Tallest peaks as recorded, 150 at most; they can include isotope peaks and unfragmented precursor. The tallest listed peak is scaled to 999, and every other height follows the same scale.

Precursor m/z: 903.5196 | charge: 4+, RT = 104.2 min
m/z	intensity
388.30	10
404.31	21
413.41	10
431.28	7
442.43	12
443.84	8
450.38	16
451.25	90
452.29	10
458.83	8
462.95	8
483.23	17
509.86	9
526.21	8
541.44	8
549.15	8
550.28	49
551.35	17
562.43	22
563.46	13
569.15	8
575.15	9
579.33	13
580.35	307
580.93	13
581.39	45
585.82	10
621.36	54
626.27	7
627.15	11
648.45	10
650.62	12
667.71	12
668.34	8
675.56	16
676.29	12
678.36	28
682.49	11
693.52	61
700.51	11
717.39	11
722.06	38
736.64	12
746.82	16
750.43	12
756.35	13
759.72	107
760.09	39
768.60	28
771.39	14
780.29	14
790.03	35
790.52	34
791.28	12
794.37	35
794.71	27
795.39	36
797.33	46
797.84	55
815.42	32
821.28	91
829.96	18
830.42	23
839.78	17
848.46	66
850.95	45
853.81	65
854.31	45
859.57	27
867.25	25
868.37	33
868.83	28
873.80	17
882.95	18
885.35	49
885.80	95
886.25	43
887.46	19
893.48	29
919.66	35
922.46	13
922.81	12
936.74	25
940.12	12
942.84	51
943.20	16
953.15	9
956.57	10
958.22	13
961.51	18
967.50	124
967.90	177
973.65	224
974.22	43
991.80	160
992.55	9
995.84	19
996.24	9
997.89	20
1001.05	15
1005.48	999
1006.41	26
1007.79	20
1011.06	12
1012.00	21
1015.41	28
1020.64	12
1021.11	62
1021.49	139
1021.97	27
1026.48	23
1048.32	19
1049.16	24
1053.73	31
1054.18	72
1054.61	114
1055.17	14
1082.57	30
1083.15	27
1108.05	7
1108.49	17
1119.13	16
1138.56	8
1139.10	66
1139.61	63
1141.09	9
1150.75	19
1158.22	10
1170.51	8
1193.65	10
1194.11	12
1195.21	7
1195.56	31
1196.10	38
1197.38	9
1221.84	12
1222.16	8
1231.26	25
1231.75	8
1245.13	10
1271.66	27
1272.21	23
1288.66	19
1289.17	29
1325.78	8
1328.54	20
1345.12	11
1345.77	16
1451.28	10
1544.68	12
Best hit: [TMTpro]-VSPK[TMTpro]DDIETINTELILADLQTIEK[TMTpro]
Confidence in the match: 99%
PTMs: a TMTpro tag on the N-terminus, a TMTpro tag on K4 and a TMTpro tag on K24
Formula: C142[13C]21H275N31[15N]6O52
Calculated monoisotopic mass: 3610.0538 Da
Precursor error: -1.3 ppm
Share of listed intensity explained: 10%
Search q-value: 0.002
From protein: Ribosome-binding ATPase YchF (ychF, A0ABY3WKI1)
Position in protein: 119-142
Protein's organism: Streptomyces formicae
Observed mass: 3610.049 Da
Order not fixed by the main ion series: S2-A17, D18-Q20
Annotated peaks: 404.31 [b1] | 451.25 [y1] | 452.29 [y1 isotope] | 562.43 [y2-H2O] | 580.35 [y2] | 693.52 [y3] | 794.71 [y4] | 1231.26 [b17^2]

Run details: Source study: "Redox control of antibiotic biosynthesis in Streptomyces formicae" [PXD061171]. Source organism: Streptomyces formicae. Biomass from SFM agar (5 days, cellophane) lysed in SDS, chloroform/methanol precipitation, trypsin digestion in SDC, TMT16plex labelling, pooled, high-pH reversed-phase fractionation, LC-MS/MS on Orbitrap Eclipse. Sample conditions: material: whole-cell biomass; medium: SFM agar; time: 5 days growth. The digesting enzyme was trypsin. The measurements used Orbitrap Eclipse as the mass spectrometer and CID for fragmentation. The fragment scans are low resolution (about ±0.5 m/z).